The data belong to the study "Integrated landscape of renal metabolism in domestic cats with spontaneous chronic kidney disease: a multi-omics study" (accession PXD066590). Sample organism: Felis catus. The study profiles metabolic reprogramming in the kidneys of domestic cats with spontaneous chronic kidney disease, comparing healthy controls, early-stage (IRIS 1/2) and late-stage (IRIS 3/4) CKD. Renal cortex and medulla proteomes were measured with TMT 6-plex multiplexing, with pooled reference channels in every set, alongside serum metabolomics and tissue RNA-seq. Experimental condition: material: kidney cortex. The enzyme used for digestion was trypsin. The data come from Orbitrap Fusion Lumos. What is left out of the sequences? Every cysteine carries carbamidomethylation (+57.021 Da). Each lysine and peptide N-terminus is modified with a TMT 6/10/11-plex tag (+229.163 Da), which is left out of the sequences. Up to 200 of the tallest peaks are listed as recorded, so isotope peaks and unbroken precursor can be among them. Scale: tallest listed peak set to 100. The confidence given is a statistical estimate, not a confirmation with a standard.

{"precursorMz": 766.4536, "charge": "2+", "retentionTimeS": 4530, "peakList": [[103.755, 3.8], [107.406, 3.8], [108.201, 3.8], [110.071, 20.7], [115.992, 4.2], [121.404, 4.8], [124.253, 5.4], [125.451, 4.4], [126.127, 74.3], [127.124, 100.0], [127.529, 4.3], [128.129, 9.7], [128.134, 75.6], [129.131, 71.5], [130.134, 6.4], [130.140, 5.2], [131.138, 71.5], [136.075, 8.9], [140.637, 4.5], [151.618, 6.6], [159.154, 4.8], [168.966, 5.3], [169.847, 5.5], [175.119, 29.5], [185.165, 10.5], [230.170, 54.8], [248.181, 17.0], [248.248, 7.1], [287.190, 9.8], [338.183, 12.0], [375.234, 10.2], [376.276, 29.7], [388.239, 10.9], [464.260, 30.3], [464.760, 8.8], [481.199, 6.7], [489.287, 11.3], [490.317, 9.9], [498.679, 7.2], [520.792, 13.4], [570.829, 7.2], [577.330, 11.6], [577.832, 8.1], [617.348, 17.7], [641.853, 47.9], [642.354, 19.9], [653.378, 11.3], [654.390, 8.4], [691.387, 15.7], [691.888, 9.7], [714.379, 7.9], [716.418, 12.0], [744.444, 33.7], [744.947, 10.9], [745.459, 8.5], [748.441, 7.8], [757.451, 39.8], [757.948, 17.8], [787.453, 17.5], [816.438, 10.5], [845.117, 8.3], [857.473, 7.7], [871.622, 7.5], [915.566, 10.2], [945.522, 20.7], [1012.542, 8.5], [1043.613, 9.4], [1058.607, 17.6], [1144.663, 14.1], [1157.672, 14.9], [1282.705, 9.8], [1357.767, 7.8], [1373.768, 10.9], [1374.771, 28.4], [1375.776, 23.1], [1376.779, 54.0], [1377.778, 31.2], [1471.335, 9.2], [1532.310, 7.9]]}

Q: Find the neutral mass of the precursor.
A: That works out to 1530.893 Da: (m/z − 1.00728) × 2.

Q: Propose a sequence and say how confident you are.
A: GTTQVATGLVLSR (0.99)

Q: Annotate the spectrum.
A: 175.12 is y1, 375.23 is y3, 745.46 is y7, 915.57 is y9, 1043.61 is y10, 1144.66 is y11, 287.19 is b1, 388.24 is b2, 489.29 is b3, 617.35 is b4, 716.42 is b5, 787.45 is b6, 945.52 is b8, 1058.61 is b9, 1157.67 is b10, 1357.77 is b12, 757.45 is p-H2O 2+, 230.17 is cleaved tag, 126.13 is reporter, 127.12 is reporter, 128.13 is reporter, 128.13 is reporter, 129.13 is reporter, 130.13 is reporter, 130.14 is reporter, 131.14 is reporter, 757.95 is p-H2O 2+ M+1